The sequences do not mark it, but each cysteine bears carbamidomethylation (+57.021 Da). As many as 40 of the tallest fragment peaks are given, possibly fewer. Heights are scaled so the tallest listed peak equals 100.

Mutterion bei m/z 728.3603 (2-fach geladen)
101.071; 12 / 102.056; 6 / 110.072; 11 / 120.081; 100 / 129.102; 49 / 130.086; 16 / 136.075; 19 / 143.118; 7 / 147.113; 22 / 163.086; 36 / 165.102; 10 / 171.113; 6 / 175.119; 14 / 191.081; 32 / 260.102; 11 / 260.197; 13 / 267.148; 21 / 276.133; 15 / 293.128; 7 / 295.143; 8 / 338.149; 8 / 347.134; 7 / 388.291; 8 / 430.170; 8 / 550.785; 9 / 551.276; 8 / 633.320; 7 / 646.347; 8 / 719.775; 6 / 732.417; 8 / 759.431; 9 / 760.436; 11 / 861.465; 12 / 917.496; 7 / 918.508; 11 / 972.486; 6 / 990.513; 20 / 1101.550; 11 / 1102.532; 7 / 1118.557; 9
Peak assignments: 147.113 [y1+ +K] | 260.197 [y2+ +L] | 388.291 [y3+ +K] | 732.417 [y6+ +NTE] | 861.465 [y7+ +E] | 990.513 [y8+ +E] | 1118.557 [y9+ +Q] | 633.320 [y10++ +F] | 191.081 [b1+ +(+43.01)-F] | 338.149 [b2+ +F] | 129.102 [y1-H2O+] | 130.086 [y1-NH3+] | 972.486 [y8-H2O+] | 1101.550 [y9-NH3+] | 550.785 [y9-H2O++] | 551.276 [y9-NH3++] | 163.086 [a1+] | 276.133 [int. FQ] | 101.071 [immonium Q] | 102.056 [immonium E] | 120.081 [immonium F]
Putative peptide: (+43.01)-FFQEENTEKLK (0.99)
Chemical formula: C65H98N16O22
Calculated mass: 1454.7042 Da
Mass error: +1.3 ppm
Share of listed intensity explained: 68%
Bonds covered: 8 of 10
Source protein: 26S proteasome non-ATPase regulatory subunit 12 (PSMD12, O00232)
Location: 213-223
Taxon: Homo sapiens

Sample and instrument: The sample was prepared from Homo sapiens. The enzyme used for digestion was trypsin. Fragmentation was carried out by HCD.